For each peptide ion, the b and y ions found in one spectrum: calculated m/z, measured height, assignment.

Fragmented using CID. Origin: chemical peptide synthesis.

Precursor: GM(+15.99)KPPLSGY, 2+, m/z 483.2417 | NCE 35
<pre>
182.0812 18.5 [y1]
205.0641 20.2 [b2]
215.6096 0.1 [b4²⁺]
239.1026 17.5 [y2]
320.6780 0.2 [b6²⁺]
326.1347 19.3 [y3]
333.1591 16.4 [b3]
364.1940 1.1 [b7²⁺]
392.7047 8.2 [b8²⁺]
430.2119 1.3 [b4]
439.2187 1.3 [y4]
454.7310 8.8 [y8²⁺]
527.2646 0.5 [b5]
536.2715 2.3 [y5]
633.3243 100.0 [y6]
640.3487 27.1 [b6]
727.3807 23.2 [b7]
761.4192 49.1 [y7]
784.4022 16.3 [b8]
908.4546 0.1 [y8]
</pre>

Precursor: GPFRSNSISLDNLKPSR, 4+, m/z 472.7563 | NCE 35
<pre>
155.0815 0.8 [b2]
175.1190 0.5 [y1]
200.7991 1.1 [y5³⁺]
229.6292 0.5 [b4²⁺]
244.1530 0.3 [y4²⁺]
262.1510 0.4 [y2]
273.1452 0.3 [b5²⁺]
277.1557 0.2 [y7³⁺]
302.1499 0.8 [b3]
330.1666 1.0 [b6²⁺]
343.8611 3.1 [y9³⁺]
357.7165 2.6 [y6²⁺]
359.2037 3.7 [y3]
373.6826 2.6 [b7²⁺]
381.5558 3.1 [y10³⁺]
410.5665 1.0 [y11³⁺]
415.2299 5.2 [y7²⁺]
430.2247 8.8 [b8²⁺]
448.5808 0.5 [y12³⁺]
458.2510 2.3 [b4]
487.2987 1.4 [y4]
510.6072 0.5 [b14³⁺]
515.2880 100.0 [y9²⁺]
529.6251 3.5 [y14³⁺]
530.2827 1.2 [b10²⁺]
542.9581 1.9 [b15³⁺]
545.2831 0.9 [b5]
571.8300 12.4 [y10²⁺]
571.9688 12.4 [b16³⁺]
578.6479 26.2 [y15³⁺]
587.7962 1.5 [b11²⁺]
600.3828 0.8 [y5]
610.9989 0.4 [y16³⁺]
615.3461 5.7 [y11²⁺]
659.3260 3.1 [b6]
672.3675 0.5 [y12²⁺]
701.3597 0.3 [b13²⁺]
714.4257 0.3 [y6]
715.8835 0.6 [y13²⁺]
746.3580 4.1 [b7]
765.4072 0.1 [b14²⁺]
829.4526 0.4 [y7]
857.4496 0.1 [b16²⁺]
859.4421 0.9 [b8]
946.4741 0.1 [b9]
1029.5687 0.1 [y9]
</pre>

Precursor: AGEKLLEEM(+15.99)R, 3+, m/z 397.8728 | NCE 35
<pre>
129.0659 7.3 [b2]
161.5808 0.2 [y2²⁺]
175.1190 3.1 [y1]
193.6053 0.1 [b4²⁺]
226.1021 1.8 [y3²⁺]
258.1085 2.7 [b3]
290.6234 4.6 [y4²⁺]
306.6894 9.4 [b6²⁺]
322.1544 8.4 [y2]
347.1654 5.2 [y5²⁺]
371.2107 17.6 [b7²⁺]
386.2034 8.8 [b4]
435.7320 3.3 [b8²⁺]
451.1969 31.1 [y3]
467.7549 11.7 [y7²⁺]
499.2875 7.9 [b5]
509.2497 0.6 [b9²⁺]
532.2762 45.2 [y8²⁺]
560.7870 100.0 [y9²⁺]
580.2396 23.0 [y4]
612.3715 13.2 [b6]
693.3236 0.7 [y5]
741.4141 3.3 [b7]
806.4077 0.6 [y6]
870.4567 0.1 [b8]
</pre>

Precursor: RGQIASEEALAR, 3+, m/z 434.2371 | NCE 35
<pre>
175.1190 20.0 [y1]
180.1237 1.2 [y3²⁺]
214.1299 9.6 [b2]
215.6423 3.9 [y4²⁺]
228.1399 5.7 [b4²⁺]
246.1561 65.1 [y2]
263.6584 51.9 [b5²⁺]
280.1635 8.1 [y5²⁺]
307.1745 21.7 [b6²⁺]
342.1884 18.6 [b3]
344.6848 15.8 [y6²⁺]
359.2401 94.7 [y3]
371.6957 29.1 [b7²⁺]
388.2009 48.4 [y7²⁺]
430.2773 15.2 [y4]
455.2725 60.7 [b4]
471.7356 100.0 [b9²⁺]
480.2614 1.2 [y9²⁺]
526.3096 70.8 [b5]
528.2776 68.8 [b10²⁺]
544.2908 1.1 [y10²⁺]
559.3198 78.6 [y5]
563.7962 19.6 [b11²⁺]
572.8015 0.2 [y11²⁺]
613.3416 21.6 [b6]
688.3624 14.0 [y6]
742.3842 17.7 [b7]
775.3945 44.6 [y7]
846.4316 1.2 [y8]
871.4268 5.1 [b8]
942.4639 8.1 [b9]
</pre>

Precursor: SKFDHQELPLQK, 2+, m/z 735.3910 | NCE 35
<pre>
216.1343 1.2 [b2]
275.1714 6.8 [y2]
363.2027 6.6 [b3]
364.2211 0.4 [y6²⁺]
372.1772 0.6 [b6²⁺]
388.2554 5.4 [y3]
428.2504 2.0 [y7²⁺]
478.2296 33.3 [b4]
485.3082 81.6 [y4]
493.2405 2.6 [b8²⁺]
496.7798 9.7 [y8²⁺]
541.7669 5.2 [b9²⁺]
554.2933 4.2 [y9²⁺]
598.3090 34.8 [b10²⁺]
598.3923 34.8 [y5]
615.2885 22.5 [b5]
627.8275 40.6 [y10²⁺]
662.3383 56.0 [b11²⁺]
727.4349 30.9 [y6]
743.3471 6.1 [b6]
855.4935 18.1 [y7]
872.3897 25.4 [b7]
985.4738 100.0 [b8]
992.5524 50.2 [y8]
1082.5265 3.9 [b9]
1107.5793 17.3 [y9]
1195.6106 18.8 [b10]
1254.6477 14.5 [y10]
1323.6692 8.9 [b11]
</pre>

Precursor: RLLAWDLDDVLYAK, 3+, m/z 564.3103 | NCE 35
<pre>
191.1103 0.1 [y3²⁺]
192.1419 0.1 [b3²⁺]
218.1499 11.9 [y2]
270.1924 1.8 [b2]
297.1865 1.5 [y5²⁺]
320.7001 11.7 [b5²⁺]
354.7000 2.9 [y6²⁺]
378.2136 11.0 [b6²⁺]
381.2133 83.3 [y3]
383.2765 10.8 [b3]
412.2134 9.7 [y7²⁺]
434.7556 76.1 [b7²⁺]
454.3136 30.9 [b4]
468.7555 33.4 [y8²⁺]
492.2691 36.6 [b8²⁺]
494.2973 52.7 [y4]
526.2689 15.5 [y9²⁺]
549.7825 29.0 [b9²⁺]
593.3657 22.0 [y5]
599.3168 61.3 [b10²⁺]
619.3086 6.8 [y10²⁺]
640.3929 25.0 [b5]
654.8271 1.6 [y11²⁺]
655.8588 100.0 [b11²⁺]
708.3926 40.4 [y6]
711.3692 1.5 [y12²⁺]
737.3904 45.0 [b12²⁺]
755.4199 74.3 [b6]
772.9090 32.4 [b13²⁺]
823.4196 89.5 [y7]
868.5040 7.9 [b7]
936.5037 15.3 [y8]
983.5309 1.7 [b8]
1051.5306 5.1 [y9]
1098.5579 5.8 [b9]
1197.6262 5.6 [b10]
1237.6100 0.1 [y10]
1310.7103 0.6 [b11]
</pre>

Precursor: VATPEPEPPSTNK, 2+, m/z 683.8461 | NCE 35
<pre>
261.1557 0.6 [y2]
272.1605 4.0 [b3]
362.2034 0.9 [y3]
369.2133 0.1 [b4]
435.2218 4.8 [y8²⁺]
449.2354 0.3 [y4]
498.2558 6.1 [b5]
546.2882 0.9 [y5]
548.2695 100.0 [y10²⁺]
595.3086 0.4 [b6]
598.7933 57.5 [y11²⁺]
634.3119 1.6 [y12²⁺]
643.3409 18.0 [y6]
724.3512 10.4 [b7]
772.3835 0.3 [y7]
821.4039 0.4 [b8]
869.4363 26.3 [y8]
918.4567 0.5 [b9]
998.4789 2.1 [y9]
1005.4888 0.8 [b10]
1095.5317 20.3 [y10]
1106.5364 0.7 [b11]
1196.5793 2.0 [y11]
1220.5793 0.6 [b12]
1267.6165 0.1 [y12]
</pre>

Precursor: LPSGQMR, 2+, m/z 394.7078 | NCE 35
<pre>
175.1190 1.9 [y1]
211.1441 12.0 [b2]
246.1234 0.2 [y4²⁺]
289.6394 2.5 [y5²⁺]
298.1761 1.6 [b3]
306.1594 1.8 [y2]
338.1658 100.0 [y6²⁺]
355.1976 0.8 [b4]
434.2180 1.3 [y3]
483.2562 2.0 [b5]
491.2395 6.3 [y4]
578.2715 30.8 [y5]
614.2966 1.1 [b6]
675.3243 9.7 [y6]
</pre>

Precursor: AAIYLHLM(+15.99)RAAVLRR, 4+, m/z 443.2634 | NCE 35
<pre>
143.0815 2.0 [b2]
166.1137 0.1 [y2²⁺]
175.1190 1.0 [y1]
181.7957 0.1 [y4³⁺]
205.4747 0.1 [y5³⁺]
229.1538 0.2 [y6³⁺]
256.1656 1.8 [b3]
272.1899 0.3 [y4²⁺]
281.1875 0.2 [y7³⁺]
330.1993 0.9 [y8³⁺]
331.2201 0.2 [y2]
343.2270 0.5 [y6²⁺]
367.8940 1.8 [y9³⁺]
409.8937 1.3 [b11³⁺]
413.5803 10.4 [y10³⁺]
419.2289 3.3 [b4]
421.2776 1.1 [y7²⁺]
451.2750 11.8 [y11³⁺]
465.2493 0.2 [b8²⁺]
480.6112 0.1 [b13³⁺]
494.7953 0.7 [y8²⁺]
505.6294 71.6 [y12³⁺]
532.3130 1.0 [b5]
532.6450 1.0 [b14³⁺]
543.3241 100.0 [y13³⁺]
543.3726 100.0 [y4]
551.3373 1.0 [y9²⁺]
567.0031 17.4 [y14³⁺]
578.8184 2.8 [b10²⁺]
614.3370 0.2 [b11²⁺]
614.4097 0.2 [y5]
619.8668 0.7 [y10²⁺]
669.3719 0.4 [b6]
676.4088 0.4 [y11²⁺]
685.4468 0.1 [y6]
720.4132 0.1 [b13²⁺]
757.9405 0.2 [y12²⁺]
782.4559 0.1 [b7]
798.4637 0.1 [b14²⁺]
814.4825 0.1 [y13²⁺]
841.5479 0.1 [y7]
929.4913 0.1 [b8]
1085.5924 0.1 [b9]
</pre>